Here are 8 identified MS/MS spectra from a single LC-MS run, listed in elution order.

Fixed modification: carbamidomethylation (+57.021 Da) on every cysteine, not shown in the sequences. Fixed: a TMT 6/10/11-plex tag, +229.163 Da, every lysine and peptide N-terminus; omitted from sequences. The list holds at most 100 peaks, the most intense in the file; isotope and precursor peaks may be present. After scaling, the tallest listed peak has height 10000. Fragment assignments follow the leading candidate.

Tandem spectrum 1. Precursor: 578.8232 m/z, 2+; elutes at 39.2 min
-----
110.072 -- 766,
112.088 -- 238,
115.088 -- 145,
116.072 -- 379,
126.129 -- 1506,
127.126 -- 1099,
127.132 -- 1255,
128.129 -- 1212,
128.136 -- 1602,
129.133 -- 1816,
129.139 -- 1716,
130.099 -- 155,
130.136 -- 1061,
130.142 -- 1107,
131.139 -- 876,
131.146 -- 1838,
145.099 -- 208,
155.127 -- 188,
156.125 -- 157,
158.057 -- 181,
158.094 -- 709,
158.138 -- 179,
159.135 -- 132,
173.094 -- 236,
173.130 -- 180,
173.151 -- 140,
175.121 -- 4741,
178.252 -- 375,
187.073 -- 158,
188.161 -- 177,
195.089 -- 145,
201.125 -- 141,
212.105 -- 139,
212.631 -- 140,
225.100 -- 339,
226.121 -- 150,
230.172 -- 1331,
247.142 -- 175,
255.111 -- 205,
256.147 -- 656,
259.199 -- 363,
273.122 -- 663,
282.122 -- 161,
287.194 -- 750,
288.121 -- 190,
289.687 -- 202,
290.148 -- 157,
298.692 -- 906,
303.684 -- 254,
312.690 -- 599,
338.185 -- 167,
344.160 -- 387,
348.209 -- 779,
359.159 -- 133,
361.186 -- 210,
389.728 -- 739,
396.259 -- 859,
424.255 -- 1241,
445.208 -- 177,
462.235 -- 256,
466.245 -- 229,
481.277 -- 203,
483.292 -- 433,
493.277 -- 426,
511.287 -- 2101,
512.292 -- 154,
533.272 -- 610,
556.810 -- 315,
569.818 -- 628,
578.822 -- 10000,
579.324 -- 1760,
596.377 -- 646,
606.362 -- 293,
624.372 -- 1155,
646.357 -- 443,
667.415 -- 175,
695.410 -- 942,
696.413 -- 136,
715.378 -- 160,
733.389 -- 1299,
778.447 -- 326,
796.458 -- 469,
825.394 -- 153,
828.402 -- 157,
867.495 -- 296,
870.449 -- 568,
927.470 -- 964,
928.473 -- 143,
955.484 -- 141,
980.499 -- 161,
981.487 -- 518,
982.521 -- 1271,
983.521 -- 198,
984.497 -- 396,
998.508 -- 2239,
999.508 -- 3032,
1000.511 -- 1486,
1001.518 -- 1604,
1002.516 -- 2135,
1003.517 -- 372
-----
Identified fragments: 110.07: imm(H), 112.09: imm(R-NH3), 126.13: reporter ion, 127.13: reporter ion, 127.13: reporter ion, 128.13: reporter ion, 128.14: reporter ion, 129.13: reporter ion, 129.14: reporter ion, 130.14: reporter ion, 130.14: reporter ion, 131.14: reporter ion, 131.15: reporter ion, 145.10: internal AT-CO, 158.09: y1-NH3, 173.09: internal AT, 173.13: internal SI-CO, 175.12: y1, 187.07: internal AD, 201.13: internal SI, 225.10: internal HS, 230.17: whole tag, 259.20: a1, 273.12: y2-NH3, 287.19: b1, 288.12: internal TAD, 290.15: y2, 303.68: b4-H2O++, 312.69: b4++, 338.19: internal HSI, 344.16: y3-NH3, 348.21: b5++, 359.16: internal ATAD, 361.19: y3, 389.73: b6-H2O++, 396.26: a2, 424.26: b2, 445.21: y4-NH3, 462.24: y4, 483.29: a3, 493.28: b3-H2O, 511.29: b3, 512.29: b3 isotope, 533.27: y5, 569.82: p-H2O++, 578.82: p++, 579.32: p++ isotope, 596.38: a4, 606.36: b4-H2O, 624.37: b4, 646.36: y6, 667.42: a5, 695.41: b5, 696.41: b5 isotope, 715.38: y7-H2O, 733.39: y7, 778.45: b6-H2O, 796.46: b6, 867.50: b7, 870.45: y8, 982.52: b8, 983.52: b8 isotope
Best hit: GHSIATADR
Chance of being right: 0.99

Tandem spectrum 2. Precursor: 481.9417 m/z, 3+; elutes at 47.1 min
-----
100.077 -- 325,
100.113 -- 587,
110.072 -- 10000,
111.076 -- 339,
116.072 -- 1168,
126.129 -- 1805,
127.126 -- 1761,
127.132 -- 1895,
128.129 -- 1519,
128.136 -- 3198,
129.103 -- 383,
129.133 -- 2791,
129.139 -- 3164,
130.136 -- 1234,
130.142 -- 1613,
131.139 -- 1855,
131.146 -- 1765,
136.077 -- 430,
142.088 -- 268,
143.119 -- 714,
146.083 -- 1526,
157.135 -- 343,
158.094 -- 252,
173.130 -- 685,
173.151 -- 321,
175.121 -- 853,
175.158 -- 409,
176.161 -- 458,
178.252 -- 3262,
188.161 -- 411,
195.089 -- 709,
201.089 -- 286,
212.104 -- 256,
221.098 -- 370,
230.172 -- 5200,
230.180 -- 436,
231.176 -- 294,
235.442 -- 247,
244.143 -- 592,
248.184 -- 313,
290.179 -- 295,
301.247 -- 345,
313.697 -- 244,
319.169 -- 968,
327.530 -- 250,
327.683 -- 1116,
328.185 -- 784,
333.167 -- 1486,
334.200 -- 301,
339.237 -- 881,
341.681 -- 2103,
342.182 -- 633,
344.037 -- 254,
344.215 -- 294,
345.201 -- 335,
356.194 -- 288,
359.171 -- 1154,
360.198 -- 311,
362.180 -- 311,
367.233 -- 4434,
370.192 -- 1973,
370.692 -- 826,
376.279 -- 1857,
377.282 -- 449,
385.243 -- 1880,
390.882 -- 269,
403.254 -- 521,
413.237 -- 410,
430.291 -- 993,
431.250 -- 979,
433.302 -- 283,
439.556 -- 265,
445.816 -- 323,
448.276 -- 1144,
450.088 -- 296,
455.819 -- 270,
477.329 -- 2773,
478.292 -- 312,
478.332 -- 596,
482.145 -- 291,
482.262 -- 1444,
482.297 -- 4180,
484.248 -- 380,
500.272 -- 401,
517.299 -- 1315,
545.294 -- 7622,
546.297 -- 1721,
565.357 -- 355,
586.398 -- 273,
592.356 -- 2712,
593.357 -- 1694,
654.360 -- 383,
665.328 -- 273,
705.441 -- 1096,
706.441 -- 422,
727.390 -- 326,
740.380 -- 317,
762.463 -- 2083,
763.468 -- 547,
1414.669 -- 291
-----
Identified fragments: 110.07: imm(H), 111.08: imm(H) isotope, 126.13: reporter ion, 127.13: reporter ion, 127.13: reporter ion, 128.13: reporter ion, 128.14: reporter ion, 129.13: reporter ion, 129.14: reporter ion, 130.14: reporter ion, 130.14: reporter ion, 131.14: reporter ion, 131.15: reporter ion, 195.09: internal HG, 230.17: whole tag, 231.18: whole tag isotope, 333.17: b5-NH3++, 341.68: b5++, 342.18: b5++ isotope, 344.22: b2, 370.19: b6++, 370.69: b6++ isotope, 376.28: y1, 377.28: y1 isotope, 403.25: a3, 413.24: b3-H2O, 431.25: b3, 477.33: y2, 478.33: y2 isotope, 484.25: b8++, 517.30: a4, 545.29: b4, 546.30: b4 isotope, 592.36: y3, 593.36: y3 isotope, 665.33: b5-NH3, 705.44: y4, 706.44: y4 isotope, 762.46: y5, 763.47: y5 isotope
Best hit: GGSNHGIDTK
Chance of being right: 0.99

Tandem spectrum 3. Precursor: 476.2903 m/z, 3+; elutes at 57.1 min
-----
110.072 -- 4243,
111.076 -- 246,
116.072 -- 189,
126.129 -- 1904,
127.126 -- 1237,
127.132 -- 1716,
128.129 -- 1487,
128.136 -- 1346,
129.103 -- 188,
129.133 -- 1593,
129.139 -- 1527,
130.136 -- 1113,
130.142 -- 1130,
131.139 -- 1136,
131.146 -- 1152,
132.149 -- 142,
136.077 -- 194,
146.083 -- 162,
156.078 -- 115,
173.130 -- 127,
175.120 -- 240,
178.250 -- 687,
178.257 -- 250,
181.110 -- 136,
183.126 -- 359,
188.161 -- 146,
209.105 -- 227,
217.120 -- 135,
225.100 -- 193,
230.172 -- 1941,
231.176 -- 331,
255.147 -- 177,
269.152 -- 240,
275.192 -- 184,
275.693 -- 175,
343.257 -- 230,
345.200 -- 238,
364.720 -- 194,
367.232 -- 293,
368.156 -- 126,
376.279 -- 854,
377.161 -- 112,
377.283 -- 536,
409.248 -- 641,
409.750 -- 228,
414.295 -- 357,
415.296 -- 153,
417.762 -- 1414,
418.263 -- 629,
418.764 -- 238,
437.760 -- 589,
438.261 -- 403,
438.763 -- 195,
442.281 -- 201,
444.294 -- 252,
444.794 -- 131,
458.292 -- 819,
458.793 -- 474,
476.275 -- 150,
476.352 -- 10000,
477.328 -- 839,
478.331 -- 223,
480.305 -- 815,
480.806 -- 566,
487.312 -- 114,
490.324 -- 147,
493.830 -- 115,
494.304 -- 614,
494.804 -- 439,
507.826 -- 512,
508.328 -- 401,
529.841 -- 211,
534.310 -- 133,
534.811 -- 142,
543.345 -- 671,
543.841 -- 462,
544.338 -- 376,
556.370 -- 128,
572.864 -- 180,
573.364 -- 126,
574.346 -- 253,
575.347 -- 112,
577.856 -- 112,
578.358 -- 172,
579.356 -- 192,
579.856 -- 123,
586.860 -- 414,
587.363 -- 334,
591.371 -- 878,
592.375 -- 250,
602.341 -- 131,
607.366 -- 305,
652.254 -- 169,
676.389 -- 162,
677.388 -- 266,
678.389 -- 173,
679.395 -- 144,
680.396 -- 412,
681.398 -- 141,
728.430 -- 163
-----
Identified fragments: 110.07: imm(H), 111.08: imm(H) isotope, 126.13: reporter ion, 127.13: reporter ion, 127.13: reporter ion, 128.13: reporter ion, 128.14: reporter ion, 129.13: reporter ion, 129.14: reporter ion, 130.14: reporter ion, 130.14: reporter ion, 131.14: reporter ion, 131.15: reporter ion, 132.15: reporter ion isotope, 230.17: whole tag, 231.18: whole tag isotope, 255.15: y2, 458.29: b4++, 458.79: b4++ isotope, 507.83: b5++, 508.33: b5++ isotope, 543.35: b6++, 543.84: b6++ isotope, 577.86: b7-H2O++, 586.86: b7++, 587.36: b7++ isotope
Best hit: KAQEVASHV
Chance of being right: 0.90

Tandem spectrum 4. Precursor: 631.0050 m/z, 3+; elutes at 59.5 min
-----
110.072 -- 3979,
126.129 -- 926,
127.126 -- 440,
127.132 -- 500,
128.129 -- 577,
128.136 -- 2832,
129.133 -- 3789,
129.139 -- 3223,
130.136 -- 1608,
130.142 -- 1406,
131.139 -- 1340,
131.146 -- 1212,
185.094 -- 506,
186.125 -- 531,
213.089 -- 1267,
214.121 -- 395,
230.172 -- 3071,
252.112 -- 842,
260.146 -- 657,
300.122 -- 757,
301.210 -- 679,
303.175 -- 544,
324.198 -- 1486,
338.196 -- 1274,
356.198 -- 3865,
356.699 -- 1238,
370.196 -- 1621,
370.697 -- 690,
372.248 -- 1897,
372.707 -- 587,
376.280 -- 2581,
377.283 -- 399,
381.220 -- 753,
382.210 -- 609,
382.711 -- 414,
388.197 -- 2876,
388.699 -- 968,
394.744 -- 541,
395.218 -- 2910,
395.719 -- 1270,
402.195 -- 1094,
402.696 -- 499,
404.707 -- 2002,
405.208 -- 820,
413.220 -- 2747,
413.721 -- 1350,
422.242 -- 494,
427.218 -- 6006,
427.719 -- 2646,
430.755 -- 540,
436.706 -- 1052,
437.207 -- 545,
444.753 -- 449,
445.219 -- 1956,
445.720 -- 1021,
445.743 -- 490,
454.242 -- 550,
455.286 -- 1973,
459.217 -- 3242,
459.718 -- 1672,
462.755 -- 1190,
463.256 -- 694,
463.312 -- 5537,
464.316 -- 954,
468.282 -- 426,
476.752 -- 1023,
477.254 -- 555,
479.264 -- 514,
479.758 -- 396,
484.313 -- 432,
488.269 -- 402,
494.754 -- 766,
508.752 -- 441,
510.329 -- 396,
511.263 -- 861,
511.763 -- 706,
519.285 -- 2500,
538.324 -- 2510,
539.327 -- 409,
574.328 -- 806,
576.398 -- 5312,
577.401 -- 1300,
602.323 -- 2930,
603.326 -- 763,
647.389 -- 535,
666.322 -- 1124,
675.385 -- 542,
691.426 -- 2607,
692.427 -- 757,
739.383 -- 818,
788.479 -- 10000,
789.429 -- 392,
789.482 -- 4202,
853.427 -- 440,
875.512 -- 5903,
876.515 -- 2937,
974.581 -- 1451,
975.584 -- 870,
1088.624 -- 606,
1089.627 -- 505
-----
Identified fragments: 110.07: imm(H), 126.13: reporter ion, 127.13: reporter ion, 127.13: reporter ion, 128.13: reporter ion, 128.14: reporter ion, 129.13: reporter ion, 129.14: reporter ion, 130.14: reporter ion, 130.14: reporter ion, 131.14: reporter ion, 131.15: reporter ion, 185.09: internal SP, 186.13: internal NV-CO, 213.09: internal PD, 214.12: internal NV, 230.17: whole tag, 252.11: internal HN, 300.12: internal SPD, 301.21: b1, 372.25: b2, 376.28: y1, 377.28: y1 isotope, 394.74: y5++, 402.20: b5++, 402.70: b5++ isotope, 455.29: b3-CH4SO, 459.22: b6++, 459.72: b6++ isotope, 463.31: y2, 464.32: y2 isotope, 508.75: b7++, 519.29: b3, 576.40: y3, 577.40: y3 isotope, 602.32: b4-CH4SO, 603.33: b4-CH4SO isotope, 666.32: b4, 691.43: y4, 692.43: y4 isotope, 739.38: b5-CH4SO, 788.48: y5, 789.48: y5 isotope, 853.43: b6-CH4SO, 875.51: y6, 876.52: y6 isotope, 974.58: y7, 975.58: y7 isotope, 1088.62: y8, 1089.63: y8 isotope
Best hit: AAM[Oxidation]M[Oxidation]HNVSPDISK
Chance of being right: 0.99

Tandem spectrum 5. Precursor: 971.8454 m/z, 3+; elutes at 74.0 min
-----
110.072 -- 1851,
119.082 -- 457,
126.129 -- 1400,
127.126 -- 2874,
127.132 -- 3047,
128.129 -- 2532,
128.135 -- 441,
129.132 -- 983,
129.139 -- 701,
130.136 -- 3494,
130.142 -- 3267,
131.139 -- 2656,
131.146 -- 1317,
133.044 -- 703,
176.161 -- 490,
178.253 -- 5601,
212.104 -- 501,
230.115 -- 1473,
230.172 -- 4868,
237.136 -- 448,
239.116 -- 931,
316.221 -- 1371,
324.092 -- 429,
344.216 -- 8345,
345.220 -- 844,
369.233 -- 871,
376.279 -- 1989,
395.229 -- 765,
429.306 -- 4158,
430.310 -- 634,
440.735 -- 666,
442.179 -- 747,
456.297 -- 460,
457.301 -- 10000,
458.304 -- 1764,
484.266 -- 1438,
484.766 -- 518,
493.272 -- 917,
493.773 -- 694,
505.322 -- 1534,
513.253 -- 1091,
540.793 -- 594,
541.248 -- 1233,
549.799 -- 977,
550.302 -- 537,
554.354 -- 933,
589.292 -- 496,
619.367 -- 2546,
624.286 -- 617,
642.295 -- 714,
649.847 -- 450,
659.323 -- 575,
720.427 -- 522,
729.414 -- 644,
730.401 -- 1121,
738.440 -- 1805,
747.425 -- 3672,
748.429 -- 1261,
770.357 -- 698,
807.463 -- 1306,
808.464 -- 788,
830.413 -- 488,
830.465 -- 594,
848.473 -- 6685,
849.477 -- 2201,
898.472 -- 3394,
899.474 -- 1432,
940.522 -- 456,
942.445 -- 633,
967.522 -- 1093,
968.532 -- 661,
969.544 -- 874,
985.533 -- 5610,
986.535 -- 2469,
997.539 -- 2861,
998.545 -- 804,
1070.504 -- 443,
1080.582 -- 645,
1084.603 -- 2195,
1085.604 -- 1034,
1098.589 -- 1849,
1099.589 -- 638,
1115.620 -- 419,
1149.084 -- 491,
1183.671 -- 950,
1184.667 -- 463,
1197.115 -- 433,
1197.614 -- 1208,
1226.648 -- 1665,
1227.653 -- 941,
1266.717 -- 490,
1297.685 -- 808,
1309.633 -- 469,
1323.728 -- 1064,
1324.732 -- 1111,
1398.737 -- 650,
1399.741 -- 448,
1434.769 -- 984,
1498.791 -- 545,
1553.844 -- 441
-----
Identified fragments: 110.07: imm(H), 126.13: reporter ion, 127.13: reporter ion, 127.13: reporter ion, 128.13: reporter ion, 128.14: reporter ion, 129.13: reporter ion, 129.14: reporter ion, 130.14: reporter ion, 130.14: reporter ion, 131.14: reporter ion, 131.15: reporter ion, 133.04: imm(C(cam)), 212.10: internal TQ-H2O, 230.12: internal TQ, 230.17: whole tag, 237.14: internal VH, 239.12: internal HT, 316.22: a1, 344.22: b1, 345.22: b1 isotope, 376.28: y1, 395.23: internal LPPS, 429.31: a2, 430.31: a2 isotope, 442.18: internal PPSC, 457.30: b2, 458.30: b2 isotope, 484.27: y6-H2O++, 484.77: y6-H2O++ isotope, 493.27: y6++, 493.77: y6++ isotope, 505.32: y2, 541.25: internal PPSCV, 554.35: b3, 619.37: y3, 642.30: internal PPSCVT, 720.43: b5-H2O, 729.41: y4-H2O, 730.40: y4-NH3, 738.44: b5, 747.43: y4, 748.43: y4 isotope, 830.47: y5-H2O, 848.47: y5, 849.48: y5 isotope, 898.47: b6, 899.47: b6 isotope, 967.52: y6-H2O, 968.53: y6-H2O isotope, 969.54: a7, 985.53: y6, 986.54: y6 isotope, 997.54: b7, 998.55: b7 isotope, 1080.58: b8-H2O, 1084.60: y7, 1085.60: y7 isotope, 1098.59: b8, 1099.59: b8 isotope, 1183.67: y8, 1184.67: y8 isotope, 1226.65: b9, 1227.65: b9 isotope, 1266.72: y9-CH4SO, 1297.69: b10, 1323.73: y10-CH4SO, 1324.73: y10-CH4SO isotope, 1398.74: b11, 1399.74: b11 isotope
Best hit: NLPPSCVTQATQGM[Oxidation]VVHTQNEK
Chance of being right: 0.99

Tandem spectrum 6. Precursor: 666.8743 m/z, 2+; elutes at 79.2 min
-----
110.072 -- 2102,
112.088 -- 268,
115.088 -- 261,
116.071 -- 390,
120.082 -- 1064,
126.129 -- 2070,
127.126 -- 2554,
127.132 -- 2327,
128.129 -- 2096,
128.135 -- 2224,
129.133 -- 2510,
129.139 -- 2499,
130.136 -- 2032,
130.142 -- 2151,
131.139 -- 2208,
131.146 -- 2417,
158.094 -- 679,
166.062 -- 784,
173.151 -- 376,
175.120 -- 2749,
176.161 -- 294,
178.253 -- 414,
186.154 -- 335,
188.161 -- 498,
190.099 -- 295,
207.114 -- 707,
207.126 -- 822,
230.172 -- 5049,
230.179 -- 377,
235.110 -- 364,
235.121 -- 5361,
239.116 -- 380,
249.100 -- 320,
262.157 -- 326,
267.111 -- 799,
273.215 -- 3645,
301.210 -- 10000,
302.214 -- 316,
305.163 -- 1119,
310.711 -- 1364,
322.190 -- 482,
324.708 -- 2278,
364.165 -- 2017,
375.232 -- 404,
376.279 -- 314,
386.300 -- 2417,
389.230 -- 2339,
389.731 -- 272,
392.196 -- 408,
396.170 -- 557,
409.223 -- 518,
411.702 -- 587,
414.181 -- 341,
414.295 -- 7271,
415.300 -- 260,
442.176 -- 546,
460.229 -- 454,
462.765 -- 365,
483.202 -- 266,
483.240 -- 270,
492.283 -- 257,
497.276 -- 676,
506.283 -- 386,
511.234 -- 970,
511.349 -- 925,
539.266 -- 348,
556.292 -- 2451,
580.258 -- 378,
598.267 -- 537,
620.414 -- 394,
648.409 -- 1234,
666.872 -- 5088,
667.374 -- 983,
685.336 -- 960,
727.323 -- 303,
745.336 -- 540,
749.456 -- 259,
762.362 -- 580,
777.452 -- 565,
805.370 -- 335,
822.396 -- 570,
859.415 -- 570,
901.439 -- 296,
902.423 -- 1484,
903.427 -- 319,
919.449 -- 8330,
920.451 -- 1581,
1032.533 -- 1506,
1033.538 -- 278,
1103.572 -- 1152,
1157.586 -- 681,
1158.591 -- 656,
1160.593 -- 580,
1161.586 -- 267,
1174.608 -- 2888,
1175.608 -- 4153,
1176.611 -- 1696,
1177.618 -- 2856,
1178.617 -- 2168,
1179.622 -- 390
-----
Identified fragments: 110.07: imm(H), 112.09: imm(R-NH3), 120.08: imm(F), 126.13: reporter ion, 127.13: reporter ion, 127.13: reporter ion, 128.13: reporter ion, 128.14: reporter ion, 129.13: reporter ion, 129.14: reporter ion, 130.14: reporter ion, 130.14: reporter ion, 131.14: reporter ion, 131.15: reporter ion, 158.09: y1-NH3, 175.12: y1, 207.11: internal FS-CO, 207.13: internal PH-CO, 230.17: whole tag, 235.11: internal FS, 235.12: internal PH, 239.12: internal HE-CO, 249.10: internal HE-H2O, 267.11: internal HE, 273.22: a1, 301.21: b1, 302.21: b1 isotope, 305.16: y2-NH3, 322.19: y2, 324.71: b4++, 364.17: internal PHE, 386.30: a2, 389.23: b5++, 389.73: b5++ isotope, 392.20: y3-NH3, 396.17: internal HEF-H2O, 409.22: y3, 411.70: y6++, 414.18: internal HEF, 414.30: b2, 415.30: b2 isotope, 460.23: y7++, 462.77: b6++, 497.28: b7-H2O++, 506.28: b7++, 511.23: internal PHEF, 511.35: b3, 539.27: y4-NH3, 556.29: y4, 598.27: internal PHEFS, 620.41: a4, 648.41: b4, 666.87: p++, 667.37: p++ isotope, 685.34: y5, 745.34: internal PHEFSF, 749.46: a5, 777.45: b5, 805.37: y6-NH3, 822.40: y6, 901.44: y7-H2O, 902.42: y7-NH3, 903.43: y7-NH3 isotope, 919.45: y7, 920.45: y7 isotope, 1032.53: y8, 1033.54: y8 isotope
Best hit: AIPHEFSFR
Chance of being right: 0.99

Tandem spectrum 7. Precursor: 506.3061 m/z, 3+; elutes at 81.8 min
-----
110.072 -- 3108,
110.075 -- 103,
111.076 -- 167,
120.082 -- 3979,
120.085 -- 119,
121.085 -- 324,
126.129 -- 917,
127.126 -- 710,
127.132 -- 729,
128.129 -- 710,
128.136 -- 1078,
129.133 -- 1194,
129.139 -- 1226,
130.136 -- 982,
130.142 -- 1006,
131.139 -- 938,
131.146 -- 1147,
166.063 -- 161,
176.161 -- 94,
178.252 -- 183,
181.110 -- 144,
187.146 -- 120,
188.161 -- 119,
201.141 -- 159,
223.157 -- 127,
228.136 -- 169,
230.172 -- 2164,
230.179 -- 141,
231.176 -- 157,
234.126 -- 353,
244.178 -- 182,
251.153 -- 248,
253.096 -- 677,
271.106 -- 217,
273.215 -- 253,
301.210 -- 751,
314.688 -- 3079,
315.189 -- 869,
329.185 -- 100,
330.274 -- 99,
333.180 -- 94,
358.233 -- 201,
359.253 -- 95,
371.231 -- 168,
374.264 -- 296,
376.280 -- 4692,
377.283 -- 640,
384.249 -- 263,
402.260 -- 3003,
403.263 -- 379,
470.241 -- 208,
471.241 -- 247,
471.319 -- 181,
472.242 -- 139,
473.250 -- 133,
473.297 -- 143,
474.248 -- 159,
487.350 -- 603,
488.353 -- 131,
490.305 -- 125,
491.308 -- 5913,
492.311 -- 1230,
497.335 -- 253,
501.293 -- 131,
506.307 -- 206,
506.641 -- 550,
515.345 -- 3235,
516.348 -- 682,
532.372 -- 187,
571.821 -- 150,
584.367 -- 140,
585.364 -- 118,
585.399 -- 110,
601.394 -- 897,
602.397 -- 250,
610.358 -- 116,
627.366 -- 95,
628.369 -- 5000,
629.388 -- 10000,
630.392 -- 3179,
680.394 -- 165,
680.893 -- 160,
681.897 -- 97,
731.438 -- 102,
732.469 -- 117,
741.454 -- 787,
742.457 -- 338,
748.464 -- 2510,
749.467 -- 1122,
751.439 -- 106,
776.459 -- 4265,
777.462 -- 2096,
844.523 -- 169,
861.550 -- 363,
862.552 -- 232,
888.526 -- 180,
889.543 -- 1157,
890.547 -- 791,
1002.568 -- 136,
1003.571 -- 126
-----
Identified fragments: 110.07: imm(H), 111.08: imm(H) isotope, 120.08: imm(F), 121.09: imm(F) isotope, 126.13: reporter ion, 127.13: reporter ion, 127.13: reporter ion, 128.13: reporter ion, 128.14: reporter ion, 129.13: reporter ion, 129.14: reporter ion, 130.14: reporter ion, 130.14: reporter ion, 131.14: reporter ion, 131.15: reporter ion, 223.16: internal LH-CO, 228.14: internal IN, 230.17: whole tag, 231.18: whole tag isotope, 251.15: internal LH, 253.10: internal HD, 273.22: a1, 301.21: b1, 314.69: y3++, 315.19: y3++ isotope, 329.19: internal TIN, 359.25: y1-NH3, 371.23: y4++, 374.26: a2, 376.28: y1, 377.28: y1 isotope, 384.25: b2-H2O, 402.26: b2, 403.26: b2 isotope, 473.30: y2-H2O, 487.35: a3, 488.35: a3 isotope, 491.31: y2, 492.31: y2 isotope, 497.34: b3-H2O, 506.31: p+++, 515.35: b3, 516.35: b3 isotope, 601.39: a4, 602.40: a4 isotope, 610.36: y3-H2O, 628.37: y3, 629.39: b4, 630.39: b4 isotope, 741.45: y4, 742.46: y4 isotope, 748.46: a5, 749.47: a5 isotope, 776.46: b5, 777.46: b5 isotope, 861.55: a6, 862.55: a6 isotope, 888.53: y5, 889.54: b6, 890.55: b6 isotope, 1002.57: y6, 1003.57: y6 isotope
Best hit: ATINFLHDK
Chance of being right: 0.99

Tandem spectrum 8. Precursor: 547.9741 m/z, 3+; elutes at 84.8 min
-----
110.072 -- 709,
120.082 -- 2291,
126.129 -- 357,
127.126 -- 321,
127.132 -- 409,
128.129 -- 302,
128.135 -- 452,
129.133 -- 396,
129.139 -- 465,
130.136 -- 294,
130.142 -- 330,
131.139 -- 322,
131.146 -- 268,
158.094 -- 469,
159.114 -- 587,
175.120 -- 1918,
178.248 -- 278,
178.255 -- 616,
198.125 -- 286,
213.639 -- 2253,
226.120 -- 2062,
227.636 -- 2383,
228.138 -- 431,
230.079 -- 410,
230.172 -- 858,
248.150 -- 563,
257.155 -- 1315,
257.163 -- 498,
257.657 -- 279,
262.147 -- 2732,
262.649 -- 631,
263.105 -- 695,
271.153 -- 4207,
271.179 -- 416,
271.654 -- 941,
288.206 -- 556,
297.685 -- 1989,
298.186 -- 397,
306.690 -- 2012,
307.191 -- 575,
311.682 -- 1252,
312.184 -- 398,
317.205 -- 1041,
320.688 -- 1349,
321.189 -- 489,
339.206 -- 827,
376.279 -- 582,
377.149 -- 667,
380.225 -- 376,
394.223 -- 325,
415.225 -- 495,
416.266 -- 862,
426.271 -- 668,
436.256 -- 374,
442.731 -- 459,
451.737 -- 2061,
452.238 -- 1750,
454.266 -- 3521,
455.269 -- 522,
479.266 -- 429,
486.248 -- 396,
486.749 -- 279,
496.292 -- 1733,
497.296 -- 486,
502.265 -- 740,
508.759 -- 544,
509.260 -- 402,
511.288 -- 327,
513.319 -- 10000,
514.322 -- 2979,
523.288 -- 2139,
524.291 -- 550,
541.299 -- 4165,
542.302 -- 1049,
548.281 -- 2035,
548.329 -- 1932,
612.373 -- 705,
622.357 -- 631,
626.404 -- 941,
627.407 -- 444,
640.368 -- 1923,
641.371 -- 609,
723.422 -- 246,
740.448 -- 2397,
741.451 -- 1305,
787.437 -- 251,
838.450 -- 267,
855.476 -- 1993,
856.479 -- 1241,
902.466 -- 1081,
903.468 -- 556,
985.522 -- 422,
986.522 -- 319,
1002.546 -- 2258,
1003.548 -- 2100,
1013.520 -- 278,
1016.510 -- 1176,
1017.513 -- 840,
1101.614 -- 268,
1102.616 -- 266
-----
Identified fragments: 110.07: imm(H), 120.08: imm(F), 126.13: reporter ion, 127.13: reporter ion, 127.13: reporter ion, 128.13: reporter ion, 128.14: reporter ion, 129.13: reporter ion, 129.14: reporter ion, 130.14: reporter ion, 130.14: reporter ion, 131.14: reporter ion, 131.15: reporter ion, 158.09: y1-NH3, 175.12: y1, 198.13: internal PQ-CO, 226.12: internal PQ, 227.64: b2++, 228.14: internal NI, 230.08: internal DN, 230.17: whole tag, 257.16: y4++, 262.15: b3-H2O++, 262.65: b3-H2O++ isotope, 263.11: internal FD, 271.15: b3++, 271.18: y2-NH3, 271.65: b3++ isotope, 288.21: y2, 311.68: b4-H2O++, 312.18: b4-H2O++ isotope, 317.21: b1, 320.69: b4++, 321.19: b4++ isotope, 339.21: internal IPQ, 377.15: internal FDN, 394.22: b5++, 416.27: y3, 426.27: a2, 436.26: b2-H2O, 442.73: b6-H2O++, 451.74: b6++, 452.24: b6++ isotope, 454.27: b2, 455.27: b2 isotope, 496.29: y4-NH3, 497.30: y4-NH3 isotope, 508.76: b7++, 509.26: b7++ isotope, 513.32: y4, 514.32: y4 isotope, 523.29: b3-H2O, 524.29: b3-H2O isotope, 541.30: b3, 542.30: b3 isotope, 612.37: a4, 622.36: b4-H2O, 626.40: y5, 627.41: y5 isotope, 640.37: b4, 641.37: b4 isotope, 723.42: y6-NH3, 740.45: y6, 741.45: y6 isotope, 787.44: b5, 838.45: y7-NH3, 855.48: y7, 856.48: y7 isotope, 902.47: b6, 903.47: b6 isotope, 985.52: y8-NH3, 986.52: y8-NH3 isotope, 1002.55: y8, 1003.55: y8 isotope, 1016.51: b7, 1017.51: b7 isotope, 1101.61: y9, 1102.62: y9 isotope
Best hit: SHSVFDNIPQLR
Chance of being right: 0.99

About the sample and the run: The analysed material came from Desulfitobacterium hafniense DCB-2. Recorded for this sample: strain: DCB-2; material: cells; extract: OFF-Gel peptide fraction; fraction: 09. Enzymatic digestion was performed using trypsin. These are HCD spectra acquired on Orbitrap Fusion Lumos.